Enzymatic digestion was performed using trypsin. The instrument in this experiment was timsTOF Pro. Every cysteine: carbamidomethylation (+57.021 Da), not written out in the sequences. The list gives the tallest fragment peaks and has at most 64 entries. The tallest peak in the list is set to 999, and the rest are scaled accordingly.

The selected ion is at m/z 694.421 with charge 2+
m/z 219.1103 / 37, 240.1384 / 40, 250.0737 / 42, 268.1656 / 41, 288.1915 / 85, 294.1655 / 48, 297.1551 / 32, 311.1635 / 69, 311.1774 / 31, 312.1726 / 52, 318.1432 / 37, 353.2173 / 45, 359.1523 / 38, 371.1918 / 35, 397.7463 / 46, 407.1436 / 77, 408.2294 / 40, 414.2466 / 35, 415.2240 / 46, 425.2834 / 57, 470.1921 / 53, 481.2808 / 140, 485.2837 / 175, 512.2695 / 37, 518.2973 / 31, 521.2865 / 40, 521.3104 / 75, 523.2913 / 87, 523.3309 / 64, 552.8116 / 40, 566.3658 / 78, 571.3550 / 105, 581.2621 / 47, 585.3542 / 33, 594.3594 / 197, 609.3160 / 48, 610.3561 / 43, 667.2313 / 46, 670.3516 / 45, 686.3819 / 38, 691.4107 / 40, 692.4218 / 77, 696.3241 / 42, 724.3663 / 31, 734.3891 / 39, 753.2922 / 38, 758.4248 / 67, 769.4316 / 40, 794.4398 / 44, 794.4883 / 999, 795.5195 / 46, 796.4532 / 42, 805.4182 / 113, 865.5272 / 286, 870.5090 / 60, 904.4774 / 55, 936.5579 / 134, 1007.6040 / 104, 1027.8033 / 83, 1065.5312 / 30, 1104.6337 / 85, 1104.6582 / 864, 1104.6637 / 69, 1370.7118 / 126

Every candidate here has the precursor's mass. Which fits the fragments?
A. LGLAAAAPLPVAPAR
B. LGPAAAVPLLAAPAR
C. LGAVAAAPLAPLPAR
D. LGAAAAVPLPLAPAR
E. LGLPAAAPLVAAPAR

E

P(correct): 99%
Interpreted peaks:
268.1656,internal GLP
353.2173,internal LPAA
397.7463,y8++
414.2466,y4+
485.2837,y5+
521.3104,internal PAAAPL
523.3309,b6+
566.3658,a7+
594.3594,b7+
691.4107,b8+
794.4883,y8+
865.5272,y9+
936.5579,y10+
1007.6040,y11+
1104.6582,y12+